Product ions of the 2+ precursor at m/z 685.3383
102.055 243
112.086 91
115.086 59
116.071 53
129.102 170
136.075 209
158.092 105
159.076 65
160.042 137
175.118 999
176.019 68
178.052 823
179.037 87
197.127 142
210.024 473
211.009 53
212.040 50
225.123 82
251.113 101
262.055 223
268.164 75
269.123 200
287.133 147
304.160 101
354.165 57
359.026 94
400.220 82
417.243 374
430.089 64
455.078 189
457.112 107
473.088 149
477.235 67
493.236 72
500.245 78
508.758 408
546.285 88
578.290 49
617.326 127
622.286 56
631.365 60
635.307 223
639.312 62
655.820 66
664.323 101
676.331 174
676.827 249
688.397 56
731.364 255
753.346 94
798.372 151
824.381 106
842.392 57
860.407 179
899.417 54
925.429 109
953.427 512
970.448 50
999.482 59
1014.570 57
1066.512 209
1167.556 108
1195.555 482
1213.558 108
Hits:
* [Gln->pyro-Glu]-QLERENAELER [0.99]
Modified residues: cyclisation to pyroglutamate on the N-terminus | Molecular formula: C56H92N18O22 | Theoretical neutral mass: 1368.6634 Da | Precursor mass error: -1.0 ppm | Bond coverage: 9 of 10 | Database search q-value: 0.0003
Annotation: 175.118 (y1+), 953.427 (b8+), 1195.555 (b10+), 508.758 (y8++), 417.243 (y3+), 731.364 (y6+), 676.827 (parent-NH3++), 102.055 (imm E), 1066.512 (b9+), 860.407 (y7+), 676.331 (parent-H2O++), 287.133 (y2-NH3+), 197.127 (a2+), 617.326 (y5+), 925.429 (a8+), 1167.556 (a10+), 824.381 (b7+), 158.092 (y1-NH3+), 304.160 (y2+), 753.346 (b6+), 112.086 (imm R-NH3), 546.285 (y4+), 225.123 (b2+), 400.220 (y3-NH3+), 500.245 (y8-NH3++), 493.236 (b4-NH3+), 639.312 (b5+), 999.482 (y8-NH3+), 354.165 (b3+), 842.392 (y7-H2O+), 622.286 (b5-NH3+)
Probable second peptide in the scan: ASESSKPWPDATYGTGSASR (3+, m/z 685.65): 159.076 (b2+), 578.290 (y6+), 635.307 (y7+), 798.372 (y8+), 899.417 (y9+), 970.448 (y10+)

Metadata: Organisms in this study: Homo sapiens and Mus musculus. Protease for the digest: trypsin. What were the spectra measured on? Q Exactive.